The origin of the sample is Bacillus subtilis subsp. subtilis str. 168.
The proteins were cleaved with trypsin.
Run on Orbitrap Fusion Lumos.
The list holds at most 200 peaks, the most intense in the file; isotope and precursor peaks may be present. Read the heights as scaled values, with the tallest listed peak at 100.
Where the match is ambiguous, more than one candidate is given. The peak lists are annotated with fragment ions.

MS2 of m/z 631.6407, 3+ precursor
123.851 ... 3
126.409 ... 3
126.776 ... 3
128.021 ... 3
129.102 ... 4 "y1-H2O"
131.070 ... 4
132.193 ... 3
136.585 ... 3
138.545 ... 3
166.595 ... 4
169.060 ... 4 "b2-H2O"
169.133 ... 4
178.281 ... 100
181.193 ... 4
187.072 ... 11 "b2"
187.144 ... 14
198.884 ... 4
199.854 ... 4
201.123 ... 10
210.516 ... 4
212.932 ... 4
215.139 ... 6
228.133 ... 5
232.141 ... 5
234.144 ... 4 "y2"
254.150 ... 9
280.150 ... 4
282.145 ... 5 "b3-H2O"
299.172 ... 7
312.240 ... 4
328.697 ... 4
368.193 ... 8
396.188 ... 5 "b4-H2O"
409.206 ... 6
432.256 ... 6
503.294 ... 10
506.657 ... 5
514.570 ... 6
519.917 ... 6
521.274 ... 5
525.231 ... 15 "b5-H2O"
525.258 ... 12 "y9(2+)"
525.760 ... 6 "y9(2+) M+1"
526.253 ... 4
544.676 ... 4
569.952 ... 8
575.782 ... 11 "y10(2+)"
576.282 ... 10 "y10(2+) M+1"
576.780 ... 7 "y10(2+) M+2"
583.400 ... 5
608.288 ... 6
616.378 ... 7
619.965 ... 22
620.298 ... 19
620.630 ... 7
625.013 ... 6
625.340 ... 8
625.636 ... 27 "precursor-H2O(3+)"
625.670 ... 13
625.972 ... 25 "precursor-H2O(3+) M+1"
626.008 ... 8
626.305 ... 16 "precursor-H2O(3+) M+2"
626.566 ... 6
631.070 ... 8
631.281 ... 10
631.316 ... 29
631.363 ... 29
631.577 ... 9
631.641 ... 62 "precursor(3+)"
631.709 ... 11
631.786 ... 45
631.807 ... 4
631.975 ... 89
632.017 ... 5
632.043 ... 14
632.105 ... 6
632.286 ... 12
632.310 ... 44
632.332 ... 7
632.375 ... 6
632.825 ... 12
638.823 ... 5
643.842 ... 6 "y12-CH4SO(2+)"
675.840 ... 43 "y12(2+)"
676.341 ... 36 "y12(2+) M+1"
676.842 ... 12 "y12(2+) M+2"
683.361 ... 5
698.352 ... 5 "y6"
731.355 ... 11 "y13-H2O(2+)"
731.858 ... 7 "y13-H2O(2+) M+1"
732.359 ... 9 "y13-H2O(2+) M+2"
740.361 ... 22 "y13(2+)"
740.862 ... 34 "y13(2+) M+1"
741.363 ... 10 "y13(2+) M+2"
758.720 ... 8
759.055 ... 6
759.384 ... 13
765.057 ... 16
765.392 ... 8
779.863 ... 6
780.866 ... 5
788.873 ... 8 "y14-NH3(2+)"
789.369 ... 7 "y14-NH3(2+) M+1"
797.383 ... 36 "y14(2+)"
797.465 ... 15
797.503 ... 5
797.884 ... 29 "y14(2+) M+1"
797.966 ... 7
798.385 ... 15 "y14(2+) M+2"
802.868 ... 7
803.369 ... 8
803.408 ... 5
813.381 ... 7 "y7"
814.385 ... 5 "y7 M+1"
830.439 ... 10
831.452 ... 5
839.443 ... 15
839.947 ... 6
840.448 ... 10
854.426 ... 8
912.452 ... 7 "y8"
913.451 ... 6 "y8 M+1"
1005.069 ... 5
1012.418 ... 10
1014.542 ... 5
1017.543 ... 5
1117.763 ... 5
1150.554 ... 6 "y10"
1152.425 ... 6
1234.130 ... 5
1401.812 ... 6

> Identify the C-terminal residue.
It is lysine (K).

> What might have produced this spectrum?
EGLNESITHVDFM(ox)IGSK
Estimated confidence: 99%

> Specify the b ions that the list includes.
b2.

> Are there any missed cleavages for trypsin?
Missed cleavages: none.

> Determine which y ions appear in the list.
y2, y6, y7, y8, y9, y10, y12, y13 and y14.